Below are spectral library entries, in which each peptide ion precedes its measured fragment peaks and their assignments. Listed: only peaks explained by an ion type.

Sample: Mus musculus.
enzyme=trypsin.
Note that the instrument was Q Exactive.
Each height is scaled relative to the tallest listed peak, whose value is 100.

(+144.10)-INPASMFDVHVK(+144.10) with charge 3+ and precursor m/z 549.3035
104.053 = 10 [imm(M)]
110.071 = 45 [imm(H)]
120.081 = 36 [imm(F)]
141.102 = 10 [PA-28 internal]
145.108 = 27 [cleaved tag]
169.097 = 8 [PA internal]
209.140 = 14 [VH-28 internal]
212.103 = 6 [NP internal]
230.198 = 8 [a1]
237.134 = 20 [VH internal]
256.129 = 11 [PAS internal]
258.193 = 11 [b1]
263.102 = 7 [FD internal]
264.175 = 61 [y3(2+)]
283.141 = 5 [NPA internal]
291.215 = 96 [y1]
313.709 = 14 [y4(2+)]
352.161 = 11 [DVH internal]
372.236 = 43 [b2]
390.283 = 100 [y2]
394.142 = 6 [MFD internal]
444.757 = 5 [y6(2+)]
469.288 = 5 [b3]
499.230 = 5 [FDVH internal]
527.342 = 50 [y3]
540.327 = 23 [b4]
609.348 = 34 [b5-18]
626.411 = 19 [y4]
627.358 = 27 [b5]
649.264 = 10 [PASMFD internal]
740.389 = 16 [b6-18]
741.444 = 11 [y5]
758.398 = 9 [b6]
888.506 = 12 [y6]
1020.493 = 27 [b8]
1106.579 = 12 [y8]
Est. probability: 99%

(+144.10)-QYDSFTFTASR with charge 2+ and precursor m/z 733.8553
112.087 = 6 [imm(R-17)]
120.081 = 30 [imm(F)]
136.076 = 13 [imm(Y)]
145.108 = 48 [cleaved tag]
158.092 = 15 [y1-17]
175.119 = 59 [y1]
221.128 = 10 [FT-28 internal]
231.113 = 10 [FT-18 internal]
245.124 = 18 [y2-17]
245.173 = 27 [a1]
249.123 = 14 [FT internal]
262.151 = 11 [y2]
273.168 = 56 [b1]
316.161 = 10 [y3-17]
318.145 = 10 [SFT-18 internal]
333.188 = 12 [y3]
336.155 = 7 [SFT internal]
417.208 = 7 [y4-17]
434.236 = 10 [y4]
436.233 = 7 [b2]
534.232 = 15 [b3-17]
551.259 = 46 [b3]
564.280 = 5 [y5-17]
581.303 = 14 [y5]
620.279 = 8 [b4-18]
638.288 = 15 [b4]
682.353 = 17 [y6]
725.345 = 11 [prec-17(2+)]
757.364 = 7 [a5]
767.348 = 11 [b5-18]
785.356 = 10 [b5]
829.420 = 15 [y7]
868.394 = 14 [b6-18]
886.404 = 8 [b6]
898.444 = 11 [y8-18]
916.452 = 100 [y8]
1031.479 = 29 [y9]
1176.532 = 5 [y10-18]
1194.542 = 54 [y10]
Est. probability: 99%

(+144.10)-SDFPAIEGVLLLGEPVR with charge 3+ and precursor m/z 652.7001
102.055 = 10 [imm(E)]
120.081 = 52 [imm(F)]
145.108 = 23 [cleaved tag]
158.092 = 8 [y1-17]
175.119 = 42 [y1]
347.167 = 12 [b2]
354.213 = 29 [y3-17]
371.240 = 41 [y3]
494.237 = 36 [b3]
500.281 = 12 [y4]
557.304 = 100 [y5]
591.287 = 10 [b4]
662.327 = 78 [b5]
670.388 = 51 [y6]
775.411 = 37 [b6]
783.472 = 42 [y7]
896.560 = 24 [y8]
904.456 = 11 [b7]
961.475 = 75 [b8]
1060.544 = 22 [b9]
Est. probability: 99%

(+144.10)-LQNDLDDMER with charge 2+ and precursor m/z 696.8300
102.055 = 7 [imm(E)]
104.053 = 8 [imm(M)]
145.108 = 65 [cleaved tag]
158.092 = 17 [y1-17]
175.119 = 88 [y1]
230.198 = 23 [a1]
258.193 = 29 [b1]
261.090 = 8 [ME internal]
287.135 = 12 [y2-17]
304.161 = 8 [y2]
344.144 = 10 [DLD internal]
386.252 = 13 [b2]
418.176 = 8 [y3-17]
435.202 = 100 [y3]
500.296 = 11 [b3]
533.203 = 7 [y4-17]
550.229 = 88 [y4]
598.296 = 7 [b4-17]
615.321 = 47 [b4]
665.256 = 15 [y5]
688.314 = 9 [prec-17(2+)]
728.403 = 18 [b5]
778.340 = 63 [y6]
843.433 = 12 [b6]
893.366 = 21 [y7]
958.460 = 28 [b7]
990.383 = 11 [y8-17]
1007.408 = 31 [y8]
1117.457 = 17 [y9-18]
1118.444 = 29 [y9-17]
1135.469 = 37 [y9]
Est. probability: 99%

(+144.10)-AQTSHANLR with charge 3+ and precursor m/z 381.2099
110.071 = 100 [imm(H)]
112.087 = 6 [imm(R-17)]
145.108 = 13 [cleaved tag]
158.092 = 13 [y1-17]
175.119 = 45 [y1]
186.087 = 12 [AN internal]
188.152 = 7 [a1]
197.103 = 3 [SH-28 internal]
200.139 = 7 [NL-28 internal]
209.103 = 6 [HA internal]
216.146 = 14 [b1]
225.098 = 4 [SH internal]
228.134 = 3 [NL internal]
271.176 = 11 [y2-17]
288.203 = 7 [y2]
305.674 = 5 [y5(2+)]
316.210 = 4 [a2]
326.170 = 3 [b5-18(2+)]
335.175 = 4 [b5(2+)]
344.205 = 14 [b2]
385.219 = 7 [y3-17]
402.246 = 18 [y3]
417.258 = 3 [a3]
427.242 = 17 [b3-18]
428.222 = 5 [b3-17]
445.253 = 6 [b3]
456.258 = 4 [y4-17]
473.283 = 53 [y4]
504.292 = 4 [a4]
514.274 = 11 [b4-18]
532.285 = 7 [b4]
610.342 = 10 [y5]
697.377 = 6 [y6]
798.421 = 3 [y7]
Est. probability: 99%